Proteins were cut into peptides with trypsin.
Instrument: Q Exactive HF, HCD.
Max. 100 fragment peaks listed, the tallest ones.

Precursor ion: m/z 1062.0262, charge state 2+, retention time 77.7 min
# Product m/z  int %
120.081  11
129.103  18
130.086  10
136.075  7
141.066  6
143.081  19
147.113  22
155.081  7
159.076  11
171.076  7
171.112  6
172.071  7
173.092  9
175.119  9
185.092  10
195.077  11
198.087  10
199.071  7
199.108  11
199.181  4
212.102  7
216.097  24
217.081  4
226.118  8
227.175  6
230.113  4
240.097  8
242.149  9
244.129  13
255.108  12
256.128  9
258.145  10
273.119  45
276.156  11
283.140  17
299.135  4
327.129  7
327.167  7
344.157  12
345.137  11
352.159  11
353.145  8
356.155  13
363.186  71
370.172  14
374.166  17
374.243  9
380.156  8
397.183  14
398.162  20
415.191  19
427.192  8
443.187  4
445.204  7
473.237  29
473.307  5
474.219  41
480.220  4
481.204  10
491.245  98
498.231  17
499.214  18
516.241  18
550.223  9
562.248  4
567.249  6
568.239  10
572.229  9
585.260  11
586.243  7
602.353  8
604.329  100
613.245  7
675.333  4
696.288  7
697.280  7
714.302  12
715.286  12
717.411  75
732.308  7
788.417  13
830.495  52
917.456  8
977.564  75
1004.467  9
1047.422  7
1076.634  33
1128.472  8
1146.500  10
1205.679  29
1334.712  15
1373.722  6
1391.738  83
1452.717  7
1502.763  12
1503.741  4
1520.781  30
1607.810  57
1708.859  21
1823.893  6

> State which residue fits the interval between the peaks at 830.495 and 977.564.
Subtraction gives 147.069, which matches the residue mass of phenylalanine (F) (147.068).

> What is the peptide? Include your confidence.
AATGNTSEGEEVFLLIQSEK
Estimated confidence: 0.99

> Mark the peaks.
147.113 y1, 276.156 y2, 363.186 y3, 491.245 y4, 604.329 y5, 717.411 y6, 830.495 y7, 977.564 y8, 1076.634 y9, 1205.679 y10, 1334.712 y11, 1391.738 y12, 1520.781 y13, 1607.810 y14, 1708.859 y15, 143.081 b2, 244.129 b3, 415.191 b5, 516.241 b6, 732.308 b8, 1047.422 b11, 1146.500 b12, 129.103 y1-H2O, 130.086 y1-NH3, 258.145 y2-H2O, 473.237 y4-H2O, 474.219 y4-NH3, 1373.722 y12-H2O, 1502.763 y13-H2O, 1503.741 y13-NH3, 226.118 b3-H2O, 283.140 b4-H2O, 397.183 b5-H2O, 398.162 b5-NH3, 498.231 b6-H2O, 499.214 b6-NH3, 585.260 b7-H2O, 586.243 b7-NH3, 714.302 b8-H2O, 715.286 b8-NH3, 1128.472 b12-H2O, 141.066 internal-TG-H2O, 155.081 internal-AT-H2O, 159.076 internal-TG, 172.071 internal-GN, 173.092 internal-AT, 198.087 internal-NT-H2O, 199.071 internal-SE-H2O, 199.181 internal-LL-CO, 212.102 internal-ATG-H2O, 216.097 internal-NT, 217.081 internal-SE, 227.175 internal-LL, 230.113 internal-ATG, 242.149 internal-IQ, 255.108 internal-TGN-H2O, 273.119 internal-TGN, 327.129 internal-QSE-H2O, 344.157 internal-ATGN, 345.137 internal-QSE, 374.166 internal-TGNT, 374.243 internal-FLL, 473.307 internal-VFLL, 120.081 imm. F